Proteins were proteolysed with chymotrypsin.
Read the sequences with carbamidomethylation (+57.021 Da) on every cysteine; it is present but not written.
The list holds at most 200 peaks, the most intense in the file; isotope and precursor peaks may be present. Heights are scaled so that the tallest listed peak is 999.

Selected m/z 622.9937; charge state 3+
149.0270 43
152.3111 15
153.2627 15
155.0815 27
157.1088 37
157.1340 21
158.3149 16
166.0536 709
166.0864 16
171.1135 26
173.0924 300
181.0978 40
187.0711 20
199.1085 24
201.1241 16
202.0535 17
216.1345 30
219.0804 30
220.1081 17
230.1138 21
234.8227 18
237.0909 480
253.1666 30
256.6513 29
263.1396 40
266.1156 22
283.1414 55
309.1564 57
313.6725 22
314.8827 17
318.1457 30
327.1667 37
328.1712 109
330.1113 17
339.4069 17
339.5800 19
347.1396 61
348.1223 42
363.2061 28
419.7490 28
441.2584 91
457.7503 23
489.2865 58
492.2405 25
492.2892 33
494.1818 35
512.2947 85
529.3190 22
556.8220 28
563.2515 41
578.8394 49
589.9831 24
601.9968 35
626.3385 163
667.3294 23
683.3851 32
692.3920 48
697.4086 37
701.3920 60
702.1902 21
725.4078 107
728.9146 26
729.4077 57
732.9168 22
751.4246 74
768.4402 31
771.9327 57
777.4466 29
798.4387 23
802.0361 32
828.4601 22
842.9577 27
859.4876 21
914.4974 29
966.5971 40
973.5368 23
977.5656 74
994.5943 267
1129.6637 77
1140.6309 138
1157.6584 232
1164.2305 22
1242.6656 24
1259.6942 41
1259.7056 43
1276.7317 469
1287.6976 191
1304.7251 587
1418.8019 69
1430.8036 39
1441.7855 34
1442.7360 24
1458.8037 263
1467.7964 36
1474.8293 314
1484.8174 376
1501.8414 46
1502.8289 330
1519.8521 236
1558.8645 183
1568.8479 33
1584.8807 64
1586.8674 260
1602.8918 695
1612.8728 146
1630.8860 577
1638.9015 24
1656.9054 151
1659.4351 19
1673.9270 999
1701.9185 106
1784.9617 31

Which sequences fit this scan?
RGNLANVIRYFPTQAM[Oxidation]
Confidence in the match: 0.99

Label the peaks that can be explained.
166.0536: y1, 171.1135: internal PT-CO, 173.0924: y2-CH4SO, 181.0978: internal PT-H2O, 199.1085: internal PT, 219.0804: y2-H2O, 230.1138: internal TQ, 237.0909: y2, 256.6513: b5++, 309.1564: internal PTQ-H2O, 313.6725: b6++, 327.1667: internal PTQ, 328.1712: b3, 347.1396: y3-H2O, 348.1223: y3-NH3, 363.2061: b7++, 419.7490: b8++, 441.2584: b4, 489.2865: b9-NH3++, 512.2947: b5, 563.2515: y5, 626.3385: b6, 692.3920: b12-H2O++, 697.4086: a7, 701.3920: b12++, 725.4078: b7, 842.9577: b15-NH3++, 966.5971: a9, 977.5656: b9-NH3, 994.5943: b9, 1129.6637: a10, 1140.6309: b10-NH3, 1157.6584: b10, 1276.7317: a11, 1287.6976: b11-NH3, 1304.7251: b11, 1474.8293: a13, 1484.8174: b13-H2O, 1502.8289: b13, 1602.8918: a14, 1612.8728: b14-H2O, 1630.8860: b14, 1673.9270: a15, 1701.9185: b15

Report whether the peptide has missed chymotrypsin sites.
2, on the C-terminal side of L4 and Y10.

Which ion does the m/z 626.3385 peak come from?
At m/z 626.3385 the ion is b6, which denotes the first 6 residues (RGNLAN), charge 1+.

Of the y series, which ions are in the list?
y1, y2 and y5.